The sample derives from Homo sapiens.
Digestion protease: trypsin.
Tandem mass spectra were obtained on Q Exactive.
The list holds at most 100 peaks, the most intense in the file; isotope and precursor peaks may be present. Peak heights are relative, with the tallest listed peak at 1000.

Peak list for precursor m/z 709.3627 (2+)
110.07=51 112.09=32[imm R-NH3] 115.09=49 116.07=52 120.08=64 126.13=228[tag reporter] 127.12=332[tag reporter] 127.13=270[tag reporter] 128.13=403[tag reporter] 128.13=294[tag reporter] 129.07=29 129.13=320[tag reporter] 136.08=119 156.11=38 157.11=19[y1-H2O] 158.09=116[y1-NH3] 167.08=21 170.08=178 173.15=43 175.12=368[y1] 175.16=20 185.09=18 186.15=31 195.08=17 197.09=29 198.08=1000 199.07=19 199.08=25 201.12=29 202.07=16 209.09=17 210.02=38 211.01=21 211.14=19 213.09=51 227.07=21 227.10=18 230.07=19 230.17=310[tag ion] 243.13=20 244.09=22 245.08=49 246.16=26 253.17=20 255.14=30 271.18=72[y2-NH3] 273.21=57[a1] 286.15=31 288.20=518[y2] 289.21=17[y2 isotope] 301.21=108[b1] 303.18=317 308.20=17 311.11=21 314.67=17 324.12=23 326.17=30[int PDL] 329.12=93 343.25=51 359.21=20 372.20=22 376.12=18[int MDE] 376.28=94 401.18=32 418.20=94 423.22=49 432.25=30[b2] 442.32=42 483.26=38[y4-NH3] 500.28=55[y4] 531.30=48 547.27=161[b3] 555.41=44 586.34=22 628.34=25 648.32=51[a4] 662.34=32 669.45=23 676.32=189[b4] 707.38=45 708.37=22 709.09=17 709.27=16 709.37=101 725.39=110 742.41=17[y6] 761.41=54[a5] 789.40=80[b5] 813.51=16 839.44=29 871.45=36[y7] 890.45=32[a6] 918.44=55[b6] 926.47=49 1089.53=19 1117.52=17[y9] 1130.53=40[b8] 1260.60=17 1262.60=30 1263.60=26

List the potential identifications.
1. (+229.16)-AMDEIQ(+0.98)PDLR	0.98

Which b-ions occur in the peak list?
b1, b2, b3, b4, b5, b6 and b8.

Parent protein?
Vacuolar protein sorting-associated protein 28 homolog (VPS28, Q9UK41), residues 149 to 158.